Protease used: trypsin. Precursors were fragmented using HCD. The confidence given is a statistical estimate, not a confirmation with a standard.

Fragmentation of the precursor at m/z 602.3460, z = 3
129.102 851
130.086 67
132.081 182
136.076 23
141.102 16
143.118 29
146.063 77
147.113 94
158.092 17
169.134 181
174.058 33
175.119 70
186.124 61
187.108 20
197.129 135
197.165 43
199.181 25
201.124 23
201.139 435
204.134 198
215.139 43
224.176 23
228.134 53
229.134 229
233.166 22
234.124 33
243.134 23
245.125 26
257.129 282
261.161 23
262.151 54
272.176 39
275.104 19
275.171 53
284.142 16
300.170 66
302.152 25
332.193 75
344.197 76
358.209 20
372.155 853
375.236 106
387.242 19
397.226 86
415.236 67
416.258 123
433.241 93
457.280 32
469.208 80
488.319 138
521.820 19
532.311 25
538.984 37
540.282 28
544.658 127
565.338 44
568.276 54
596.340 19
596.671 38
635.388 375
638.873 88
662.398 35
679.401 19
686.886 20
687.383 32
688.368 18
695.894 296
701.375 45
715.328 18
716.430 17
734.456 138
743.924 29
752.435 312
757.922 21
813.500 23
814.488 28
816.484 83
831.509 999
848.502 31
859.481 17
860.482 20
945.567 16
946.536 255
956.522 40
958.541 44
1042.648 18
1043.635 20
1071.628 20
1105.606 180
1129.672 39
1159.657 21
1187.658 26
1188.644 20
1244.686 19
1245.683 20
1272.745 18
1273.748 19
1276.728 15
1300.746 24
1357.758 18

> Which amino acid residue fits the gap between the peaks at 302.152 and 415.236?
Spacing 113.084 -> leucine or isoleucine (L/I), residue mass 113.084.

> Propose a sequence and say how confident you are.
(+42.01)-MKLNFSGLRALVTGAGK
Probability: 90%

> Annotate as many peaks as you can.
y1-H2O = 129.10; y15²⁺ = 752.44; y14²⁺ = 695.89; y2 = 204.13; y16³⁺ = 544.66; y1 = 147.11; y5 = 433.24; y13²⁺ = 638.87; b3-H2O = 397.23; y16²⁺ = 816.48; a1 = 146.06; y4 = 332.19; y1-NH3 = 130.09; b3 = 415.24; y2-H2O = 186.12; y3 = 275.17; y12²⁺ = 565.34; y12 = 1129.67; prec-NH3³⁺ = 596.67; b1 = 174.06; y14-NH3²⁺ = 687.38; y15-NH3²⁺ = 743.92; y6 = 532.31; b2 = 302.15; y2-NH3 = 187.11; b12²⁺ = 686.89; prec-H2O³⁺ = 596.34; y11²⁺ = 521.82; a3 = 387.24; y8 = 716.43; b2-H2O = 284.14; y13 = 1276.73